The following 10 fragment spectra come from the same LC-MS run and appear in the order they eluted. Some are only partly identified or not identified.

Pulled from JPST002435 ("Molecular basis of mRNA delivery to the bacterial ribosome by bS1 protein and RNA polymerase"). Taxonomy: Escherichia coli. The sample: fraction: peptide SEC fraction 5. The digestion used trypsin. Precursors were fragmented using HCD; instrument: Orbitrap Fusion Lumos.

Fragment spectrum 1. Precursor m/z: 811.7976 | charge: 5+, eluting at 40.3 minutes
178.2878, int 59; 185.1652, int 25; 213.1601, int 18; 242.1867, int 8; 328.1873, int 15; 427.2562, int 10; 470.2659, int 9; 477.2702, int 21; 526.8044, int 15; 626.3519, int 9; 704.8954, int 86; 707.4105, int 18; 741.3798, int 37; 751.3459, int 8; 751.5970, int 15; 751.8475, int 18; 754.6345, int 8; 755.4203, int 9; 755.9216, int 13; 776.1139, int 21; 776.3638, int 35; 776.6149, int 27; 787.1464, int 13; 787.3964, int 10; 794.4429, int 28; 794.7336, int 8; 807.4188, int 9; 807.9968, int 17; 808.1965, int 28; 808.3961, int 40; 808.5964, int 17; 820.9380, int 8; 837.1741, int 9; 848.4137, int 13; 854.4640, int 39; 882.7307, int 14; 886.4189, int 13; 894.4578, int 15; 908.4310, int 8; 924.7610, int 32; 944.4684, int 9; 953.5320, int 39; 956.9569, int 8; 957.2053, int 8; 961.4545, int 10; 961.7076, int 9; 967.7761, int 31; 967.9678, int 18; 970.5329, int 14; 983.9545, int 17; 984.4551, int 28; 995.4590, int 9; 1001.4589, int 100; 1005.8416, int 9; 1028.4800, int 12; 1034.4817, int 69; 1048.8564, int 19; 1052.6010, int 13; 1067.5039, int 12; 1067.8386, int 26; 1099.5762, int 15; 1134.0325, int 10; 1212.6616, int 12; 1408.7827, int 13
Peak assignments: y9+ (970.53), y10+ (1099.58), y11+ (1212.66), y13+ (1408.78), y13++ (704.90), y13+++ (470.27), y14++ (755.42), y15++ (820.94), y16++ (894.46), y22+++ (794.73), y24+++ (886.42), y25+++ (924.76), y26+++ (967.78), y27+++ (1001.46), y28+++ (1034.48), y29+++ (1067.50), b2+ (213.16), b3+ (328.19), b4+ (427.26), b6+ (626.35), b7+ (741.38), b8+ (854.46), b9+ (953.53), b10+ (1052.60), b18++ (984.46), b21++ (1134.03), a2+ (185.17), parent-H2O^5 (808.00), parent-NH3^5 (808.20), y14++ isotope (755.92), parent-NH3^5 isotope (808.40), parent-NH3^5 2nd isotope (808.60), y29+++ isotope (1067.84)
Leading candidate: LVDVAQDLVVTEDDC[+57.0215]GTHEGIM[+15.9949]MTPVIEGGDVKEPLR as its M+1 isotope - fairly confident / LVDVAQDLVVTEDDC[+57.0215]GTHEGIMM[+15.9949]TPVIEGGDVKEPLR as its M+1 isotope - doubtful

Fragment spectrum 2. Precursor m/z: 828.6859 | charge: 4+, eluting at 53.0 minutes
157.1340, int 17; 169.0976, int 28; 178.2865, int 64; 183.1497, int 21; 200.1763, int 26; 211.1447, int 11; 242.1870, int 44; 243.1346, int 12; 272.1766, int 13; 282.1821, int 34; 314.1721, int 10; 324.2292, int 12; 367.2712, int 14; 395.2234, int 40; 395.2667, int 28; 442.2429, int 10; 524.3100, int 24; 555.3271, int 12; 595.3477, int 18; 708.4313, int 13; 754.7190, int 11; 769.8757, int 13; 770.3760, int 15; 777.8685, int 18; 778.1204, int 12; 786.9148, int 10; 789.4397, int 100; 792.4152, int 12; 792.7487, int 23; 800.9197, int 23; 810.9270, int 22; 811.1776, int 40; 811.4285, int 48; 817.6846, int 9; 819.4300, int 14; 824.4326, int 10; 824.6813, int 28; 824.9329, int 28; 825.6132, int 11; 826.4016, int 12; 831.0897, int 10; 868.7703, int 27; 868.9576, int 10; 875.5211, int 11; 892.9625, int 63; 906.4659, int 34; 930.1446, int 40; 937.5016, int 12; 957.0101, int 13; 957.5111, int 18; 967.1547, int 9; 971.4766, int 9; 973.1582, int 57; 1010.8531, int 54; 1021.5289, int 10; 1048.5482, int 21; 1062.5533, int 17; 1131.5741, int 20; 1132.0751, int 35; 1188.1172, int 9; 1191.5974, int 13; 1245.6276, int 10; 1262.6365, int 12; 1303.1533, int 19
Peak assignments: y4+ (442.24), y5+ (555.33), y7+ (789.44), y7++ (395.22), y9+ (1062.55), y10+ (1191.60), y11+ (1262.64), y14++ (800.92), y16++ (892.96), y17++ (957.01), y18++ (1021.53), y20++ (1131.57), y20+++ (754.72), y21++ (1188.12), y21+++ (792.42), y22++ (1245.63), y23+++ (868.77), y24+++ (906.47), y25+++ (930.14), y26+++ (973.16), y27+++ (1010.85), y28+++ (1048.55), y29++++ (810.93), b2+ (169.10), b3+ (282.18), b4+ (395.27), b5+ (524.31), b6+ (595.35), b7+ (708.43), b9+ (937.50), a4+ (367.27), parent-NH3++++ (824.43), internal-PI-CO (183.15), internal-PI (211.14), internal-LE (243.13), internal-LEA (314.17), internal-PIL (324.23), y21+++ isotope (792.75), y29++++ isotope (811.18), y29++++ 2nd isotope (811.43), parent-NH3++++ isotope (824.68), parent-NH3++++ 2nd isotope (824.93), y17++ isotope (957.51), y20++ isotope (1132.08)
Leading candidate: APILEALNDLGYEKPSPIQAEC[+57.0215]IPHLLN[-17.0265]GR - leaning

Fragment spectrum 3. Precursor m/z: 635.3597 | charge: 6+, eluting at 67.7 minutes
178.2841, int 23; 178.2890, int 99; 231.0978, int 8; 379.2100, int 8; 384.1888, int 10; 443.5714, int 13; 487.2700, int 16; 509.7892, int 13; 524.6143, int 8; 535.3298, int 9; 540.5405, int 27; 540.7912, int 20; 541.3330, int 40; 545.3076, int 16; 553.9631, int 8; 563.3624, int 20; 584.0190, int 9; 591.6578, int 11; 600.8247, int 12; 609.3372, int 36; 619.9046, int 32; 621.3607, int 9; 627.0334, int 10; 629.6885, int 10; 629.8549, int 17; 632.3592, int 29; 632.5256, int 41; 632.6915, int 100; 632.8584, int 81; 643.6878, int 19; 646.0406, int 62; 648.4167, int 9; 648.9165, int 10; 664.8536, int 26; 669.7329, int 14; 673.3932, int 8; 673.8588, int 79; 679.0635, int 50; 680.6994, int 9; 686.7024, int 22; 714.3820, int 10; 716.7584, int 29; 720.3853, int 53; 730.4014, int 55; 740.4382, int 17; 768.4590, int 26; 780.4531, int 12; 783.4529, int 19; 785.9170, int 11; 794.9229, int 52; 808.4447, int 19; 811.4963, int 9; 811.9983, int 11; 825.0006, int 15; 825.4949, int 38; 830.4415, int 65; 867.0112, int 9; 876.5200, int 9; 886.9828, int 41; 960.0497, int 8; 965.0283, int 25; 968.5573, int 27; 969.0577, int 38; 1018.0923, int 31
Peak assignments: y8++ (509.79), y9++ (545.31), y10++ (609.34), y11++ (673.86), y12++ (730.40), y12+++ (487.27), y13++ (794.92), y14++ (830.44), y14+++ (553.96), y15++ (886.98), y15+++ (591.66), y17++ (965.03), y17+++ (643.69), y18+++ (686.70), y19+++ (720.39), b4+ (379.21), b11++ (563.36), b12++ (619.90), b13++ (648.42), b16++ (768.46), b17++ (825.00), b18+++ (584.02), b19+++ (627.03), b20++ (968.56), b20+++ (646.04), b21++ (1018.09), b21+++ (679.06), b22+++ (716.76), b23+++ (740.44), b24+++ (783.45), y10-NH3++ (600.82), y11-H2O++ (664.85), y13-H2O++ (785.92), b18-NH3++ (867.01), b20-NH3++ (960.05), parent-H2O^6 (632.36), parent-NH3^6 (632.53), internal-TE (231.10), parent-NH3^6 isotope (632.69), parent-NH3^6 2nd isotope (632.86), b13++ isotope (648.92), b20++ isotope (969.06)
Leading candidate: GLAHPLKPVVLLGS[-18.0106]NGLTEGVLAEIEQALEHHELIK - doubtful

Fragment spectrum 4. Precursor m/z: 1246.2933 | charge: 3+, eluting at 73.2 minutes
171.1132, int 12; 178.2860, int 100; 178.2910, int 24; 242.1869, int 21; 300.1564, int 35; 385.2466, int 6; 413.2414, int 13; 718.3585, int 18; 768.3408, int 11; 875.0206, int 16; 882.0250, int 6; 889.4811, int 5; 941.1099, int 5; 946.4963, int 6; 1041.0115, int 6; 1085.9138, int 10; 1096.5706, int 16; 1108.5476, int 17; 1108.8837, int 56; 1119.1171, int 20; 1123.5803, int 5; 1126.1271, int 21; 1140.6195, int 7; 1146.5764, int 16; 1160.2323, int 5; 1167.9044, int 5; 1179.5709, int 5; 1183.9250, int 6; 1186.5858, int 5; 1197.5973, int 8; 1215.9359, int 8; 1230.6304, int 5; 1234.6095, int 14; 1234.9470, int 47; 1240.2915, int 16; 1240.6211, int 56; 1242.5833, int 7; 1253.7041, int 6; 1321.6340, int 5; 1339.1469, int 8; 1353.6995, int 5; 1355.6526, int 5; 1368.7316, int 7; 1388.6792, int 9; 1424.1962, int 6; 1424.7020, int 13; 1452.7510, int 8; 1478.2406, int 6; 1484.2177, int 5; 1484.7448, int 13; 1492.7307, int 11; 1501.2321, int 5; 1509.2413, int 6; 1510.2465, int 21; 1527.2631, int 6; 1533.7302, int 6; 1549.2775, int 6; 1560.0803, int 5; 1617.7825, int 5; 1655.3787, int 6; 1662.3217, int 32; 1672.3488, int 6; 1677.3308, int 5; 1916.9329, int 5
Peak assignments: y10+ (1140.62), y11+ (1253.70), y12+ (1368.73), y17+ (1916.93), y23++ (1339.15), y24++ (1388.68), y25++ (1424.20), y26++ (1492.73), y27++ (1549.28), y29++ (1662.32), b2+ (171.11), b3+ (300.16), b4+ (413.24), b8+ (889.48), b24++ (1355.65), y2-H2O+ (242.19), y26-NH3++ (1484.22), a4+ (385.25), parent-NH3+++ (1240.29), parent-NH3+++ isotope (1240.62), y25++ isotope (1424.70)
Leading candidate: VAEIPELHAVSEFIHFAC[+57.0215]TSEDINNLSHALMLK as its M+1 isotope - fairly confident

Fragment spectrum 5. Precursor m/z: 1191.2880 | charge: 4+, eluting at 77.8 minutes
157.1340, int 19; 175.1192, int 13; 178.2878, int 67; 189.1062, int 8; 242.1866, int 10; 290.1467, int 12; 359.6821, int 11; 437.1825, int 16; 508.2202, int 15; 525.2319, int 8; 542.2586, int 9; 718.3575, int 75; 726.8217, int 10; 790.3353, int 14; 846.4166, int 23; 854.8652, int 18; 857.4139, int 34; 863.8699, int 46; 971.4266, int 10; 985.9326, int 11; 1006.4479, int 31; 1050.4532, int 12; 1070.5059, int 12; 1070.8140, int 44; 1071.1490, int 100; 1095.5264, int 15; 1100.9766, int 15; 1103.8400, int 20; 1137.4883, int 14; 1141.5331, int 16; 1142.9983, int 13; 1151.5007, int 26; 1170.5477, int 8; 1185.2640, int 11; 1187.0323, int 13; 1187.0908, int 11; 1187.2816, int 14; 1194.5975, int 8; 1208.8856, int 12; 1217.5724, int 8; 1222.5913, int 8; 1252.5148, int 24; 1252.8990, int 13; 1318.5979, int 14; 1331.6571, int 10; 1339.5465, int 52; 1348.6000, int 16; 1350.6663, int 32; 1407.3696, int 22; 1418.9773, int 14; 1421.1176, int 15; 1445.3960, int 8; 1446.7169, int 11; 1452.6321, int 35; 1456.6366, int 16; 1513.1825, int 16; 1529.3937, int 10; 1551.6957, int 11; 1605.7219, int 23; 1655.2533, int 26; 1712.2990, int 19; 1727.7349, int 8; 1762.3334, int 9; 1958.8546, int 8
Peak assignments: y1+ (175.12), y2+ (290.15), y3+ (437.18), y4+ (508.22), y6+ (718.36), y6++ (359.68), y7+ (846.42), y8+ (1006.45), y9+ (1137.49), y10+ (1252.51), y11+ (1339.55), y12+ (1452.63), y12++ (726.82), y13+ (1551.70), b8+ (1070.51), b9+ (1217.57), b12++ (790.34), b13++ (863.87), b15++ (985.93), b16++ (1050.45), b17++ (1100.98), b18++ (1151.50), b23++ (1421.12), b24++ (1456.64), b24+++ (971.43), b25++ (1513.18), b27++ (1605.72), b27+++ (1070.81), b28++ (1655.25), b28+++ (1103.84), b29+++ (1141.53), b30+++ (1170.55), b31+++ (1208.89), b34+++ (1348.60), b13-H2O++ (854.87), b27+++ isotope (1071.15)
Leading candidate: HDREQYQLFC[+57.0215]DSFPFETTPDQAQAINAVLSDMC[+57.0215]QPLAM[+15.9949]DR as its M+1 isotope - fairly confident

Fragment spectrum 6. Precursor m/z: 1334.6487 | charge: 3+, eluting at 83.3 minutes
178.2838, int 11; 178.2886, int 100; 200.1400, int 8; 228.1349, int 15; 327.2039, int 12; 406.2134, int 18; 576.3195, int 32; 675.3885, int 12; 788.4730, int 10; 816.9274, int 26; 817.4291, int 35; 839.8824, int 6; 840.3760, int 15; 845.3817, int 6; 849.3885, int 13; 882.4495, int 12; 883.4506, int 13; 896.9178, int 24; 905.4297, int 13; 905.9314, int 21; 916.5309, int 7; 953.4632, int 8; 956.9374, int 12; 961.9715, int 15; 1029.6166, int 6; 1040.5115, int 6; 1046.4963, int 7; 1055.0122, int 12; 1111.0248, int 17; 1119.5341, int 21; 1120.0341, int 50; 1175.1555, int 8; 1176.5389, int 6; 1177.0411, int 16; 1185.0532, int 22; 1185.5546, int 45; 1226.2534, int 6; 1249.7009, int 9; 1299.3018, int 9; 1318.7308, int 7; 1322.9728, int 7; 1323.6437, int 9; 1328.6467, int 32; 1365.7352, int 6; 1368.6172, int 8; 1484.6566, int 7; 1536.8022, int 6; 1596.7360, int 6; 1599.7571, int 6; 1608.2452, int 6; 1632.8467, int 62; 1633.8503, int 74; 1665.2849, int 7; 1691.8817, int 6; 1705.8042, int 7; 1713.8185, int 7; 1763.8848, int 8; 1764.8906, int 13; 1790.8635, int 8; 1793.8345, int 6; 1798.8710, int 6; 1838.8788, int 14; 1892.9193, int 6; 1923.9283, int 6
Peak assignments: y3+ (406.21), y5+ (576.32), y6+ (675.39), y7+ (788.47), y8+ (916.53), y9+ (1029.62), y11+ (1249.70), y15+ (1632.85), y15++ (816.93), y16+ (1763.88), y16++ (882.45), y17+ (1892.92), b2+ (228.13), b3+ (327.20), b15++ (905.43), b16++ (961.97), b17++ (1055.01), b18++ (1119.53), b19++ (1185.05), b14-H2O++ (839.88), b14-NH3++ (840.38), b15-NH3++ (896.92), b16-NH3++ (953.46), b17-NH3++ (1046.50), b18-NH3++ (1111.02), b19-NH3++ (1176.54), a2+ (200.14), parent-NH3+++ (1328.65), y15++ isotope (817.43), b15++ isotope (905.93), b18++ isotope (1120.03), b19-NH3++ isotope (1177.04), b19++ isotope (1185.55), y15+ isotope (1633.85), y16+ isotope (1764.89)
Leading candidate: QVVPDYEHLHDAYELLWEMPGNDGYLQLVGIMQK as its M+1 isotope - fairly confident

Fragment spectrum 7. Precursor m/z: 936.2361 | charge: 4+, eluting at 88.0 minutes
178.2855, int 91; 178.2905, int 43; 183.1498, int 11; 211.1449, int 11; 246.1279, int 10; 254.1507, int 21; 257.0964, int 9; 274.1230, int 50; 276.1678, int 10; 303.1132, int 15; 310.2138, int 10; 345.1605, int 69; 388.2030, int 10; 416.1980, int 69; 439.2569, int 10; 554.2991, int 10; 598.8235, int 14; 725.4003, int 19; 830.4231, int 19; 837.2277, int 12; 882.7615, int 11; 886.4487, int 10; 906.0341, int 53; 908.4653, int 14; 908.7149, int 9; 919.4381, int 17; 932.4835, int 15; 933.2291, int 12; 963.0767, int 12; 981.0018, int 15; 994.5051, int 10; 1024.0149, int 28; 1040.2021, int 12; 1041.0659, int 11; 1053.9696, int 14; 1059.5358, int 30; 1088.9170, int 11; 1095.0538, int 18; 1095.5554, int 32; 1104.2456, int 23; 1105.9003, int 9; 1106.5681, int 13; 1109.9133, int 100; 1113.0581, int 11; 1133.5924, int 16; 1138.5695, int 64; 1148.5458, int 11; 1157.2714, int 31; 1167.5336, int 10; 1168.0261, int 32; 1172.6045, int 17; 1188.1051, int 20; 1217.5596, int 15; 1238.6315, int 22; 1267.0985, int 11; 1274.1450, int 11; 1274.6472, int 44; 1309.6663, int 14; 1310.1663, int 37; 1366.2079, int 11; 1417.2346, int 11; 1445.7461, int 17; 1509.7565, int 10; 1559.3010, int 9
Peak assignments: b2+ (274.12), b3+ (345.16), b4+ (416.20), b7+ (725.40), b10-H2O+ (994.51), a2+ (246.13), a4+ (388.20)
Leading candidate: LC[+57.0215]AAPLVEGTLAATVSAASGAEIDKVIFDAMHALEAK as its M+1 isotope - tentative

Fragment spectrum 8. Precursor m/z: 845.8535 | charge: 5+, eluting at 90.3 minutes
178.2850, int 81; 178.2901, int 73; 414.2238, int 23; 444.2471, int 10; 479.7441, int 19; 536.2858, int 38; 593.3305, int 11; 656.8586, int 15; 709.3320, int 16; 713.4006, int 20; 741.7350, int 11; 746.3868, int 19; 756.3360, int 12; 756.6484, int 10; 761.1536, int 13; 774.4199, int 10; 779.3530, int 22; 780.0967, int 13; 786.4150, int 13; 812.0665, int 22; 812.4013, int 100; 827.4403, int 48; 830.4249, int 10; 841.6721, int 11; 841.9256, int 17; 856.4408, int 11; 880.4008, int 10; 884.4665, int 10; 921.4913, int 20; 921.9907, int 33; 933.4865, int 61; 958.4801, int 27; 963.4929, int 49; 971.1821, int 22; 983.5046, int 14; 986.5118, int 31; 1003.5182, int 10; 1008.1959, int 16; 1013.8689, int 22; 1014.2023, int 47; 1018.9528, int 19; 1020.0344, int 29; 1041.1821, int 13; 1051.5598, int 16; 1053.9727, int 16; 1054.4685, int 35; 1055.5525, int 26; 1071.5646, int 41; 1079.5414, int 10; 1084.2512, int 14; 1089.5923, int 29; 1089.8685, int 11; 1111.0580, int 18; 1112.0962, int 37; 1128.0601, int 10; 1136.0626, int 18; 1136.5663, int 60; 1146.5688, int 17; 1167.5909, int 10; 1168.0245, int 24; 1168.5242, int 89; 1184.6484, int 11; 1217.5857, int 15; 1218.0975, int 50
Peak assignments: y16++ (963.49), y17++ (1020.03), y18++ (1055.55), y19++ (1112.10), y19+++ (741.74), y23+++ (884.47), y24+++ (933.49), y25+++ (971.18), y26+++ (1013.87), y27+++ (1051.56), b7+ (827.44), b7++ (414.22), b8+ (958.48), b8++ (479.74), b9+ (1071.56), b9++ (536.29), b10+ (1184.65), b11++ (656.86), b12++ (713.40), y26+++ isotope (1014.20)
Leading candidate: RVSELNQMLLQLFDEAILALPADEKPRPIDDEFQLR as its M+2 isotope - fairly confident

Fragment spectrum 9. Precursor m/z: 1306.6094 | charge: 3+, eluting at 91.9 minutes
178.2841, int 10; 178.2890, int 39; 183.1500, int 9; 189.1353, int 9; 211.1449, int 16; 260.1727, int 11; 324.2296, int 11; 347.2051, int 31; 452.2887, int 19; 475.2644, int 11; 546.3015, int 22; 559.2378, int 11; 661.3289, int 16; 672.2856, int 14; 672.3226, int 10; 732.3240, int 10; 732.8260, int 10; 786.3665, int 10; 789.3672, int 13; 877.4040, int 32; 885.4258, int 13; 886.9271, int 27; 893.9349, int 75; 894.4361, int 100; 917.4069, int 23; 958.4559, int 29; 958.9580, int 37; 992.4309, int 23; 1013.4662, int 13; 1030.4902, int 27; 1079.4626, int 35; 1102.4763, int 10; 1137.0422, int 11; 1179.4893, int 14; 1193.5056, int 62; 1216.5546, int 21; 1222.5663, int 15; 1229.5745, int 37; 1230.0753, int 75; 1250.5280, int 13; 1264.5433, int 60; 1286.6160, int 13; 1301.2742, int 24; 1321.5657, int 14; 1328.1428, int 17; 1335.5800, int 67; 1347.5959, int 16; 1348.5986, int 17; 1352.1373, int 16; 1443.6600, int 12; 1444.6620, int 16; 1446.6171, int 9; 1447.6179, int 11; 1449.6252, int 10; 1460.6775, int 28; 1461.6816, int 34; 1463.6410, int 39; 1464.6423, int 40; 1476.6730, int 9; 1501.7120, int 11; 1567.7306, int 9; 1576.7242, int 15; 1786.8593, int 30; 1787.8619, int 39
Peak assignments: y1+ (189.14), y2+ (260.17), y3+ (347.21), y4+ (475.26), y5+ (546.30), y6+ (661.33), y8+ (877.40), y9+ (992.43), y10+ (1079.46), y11+ (1193.51), y12+ (1264.54), y13+ (1335.58), y14+ (1463.64), y14++ (732.32), y15+ (1576.72), y17+ (1786.86), y17++ (893.93), y18++ (958.46), y23++ (1229.57), y27++ (1444.66), b5+ (559.24), b6+ (672.32), b7+ (786.37), b8+ (917.41), b9+ (1030.49), b11+ (1216.55), b12+ (1347.60), b13+ (1460.68), y14-NH3+ (1446.62), y17-NH3++ (885.43), b9-NH3+ (1013.47), b13-NH3+ (1443.66), internal-PL-CO (183.15), internal-PL (211.14), internal-PLL (324.23), internal-PLLQ (452.29), y14++ isotope (732.83), y17++ isotope (894.44), y18++ isotope (958.96), y23++ isotope (1230.08), b12+ isotope (1348.60), y14-NH3+ isotope (1447.62), b13+ isotope (1461.68), y14+ isotope (1464.64), y17+ isotope (1787.86)
Leading candidate: LSNDELNMLGEMIGEQDIEPLLQAANSDSEDAQSAR[+14.0157] - fairly confident

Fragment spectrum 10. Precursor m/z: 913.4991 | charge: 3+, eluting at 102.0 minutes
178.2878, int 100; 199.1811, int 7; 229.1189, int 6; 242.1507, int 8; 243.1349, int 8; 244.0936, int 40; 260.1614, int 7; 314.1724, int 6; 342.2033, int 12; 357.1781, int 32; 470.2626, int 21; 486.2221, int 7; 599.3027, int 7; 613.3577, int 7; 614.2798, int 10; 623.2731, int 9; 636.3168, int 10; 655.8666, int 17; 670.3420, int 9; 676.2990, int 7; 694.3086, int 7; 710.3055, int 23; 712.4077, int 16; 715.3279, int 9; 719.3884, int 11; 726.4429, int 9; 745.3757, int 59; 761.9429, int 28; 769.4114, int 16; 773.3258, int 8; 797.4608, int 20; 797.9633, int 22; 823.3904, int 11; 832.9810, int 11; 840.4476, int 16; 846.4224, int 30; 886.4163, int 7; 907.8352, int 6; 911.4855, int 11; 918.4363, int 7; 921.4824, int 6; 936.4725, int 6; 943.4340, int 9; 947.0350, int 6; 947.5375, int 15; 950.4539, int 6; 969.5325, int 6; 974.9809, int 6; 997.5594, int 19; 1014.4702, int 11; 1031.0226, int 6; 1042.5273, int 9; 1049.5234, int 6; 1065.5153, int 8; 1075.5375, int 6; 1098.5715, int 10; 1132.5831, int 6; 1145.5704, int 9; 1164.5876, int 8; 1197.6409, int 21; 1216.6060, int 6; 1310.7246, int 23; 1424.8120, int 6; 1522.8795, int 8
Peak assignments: y2+ (260.16), y7+ (745.38), y8+ (846.42), y11+ (1145.57), y12+ (1216.61), b3+ (342.20), b6+ (613.36), b7+ (726.44), b9+ (969.53), b10+ (1098.57), b11+ (1197.64), b12+ (1310.72), b14+ (1522.88), y2-H2O+ (242.15), y2-NH3+ (243.13), y3-NH3+ (314.17), a2+ (199.18), internal-IQD (357.18), internal-IQDE (486.22), internal-PSETAQ (614.28)
Leading candidate: IIDLSAIQDEVILVAADLTPSETAQL - fairly confident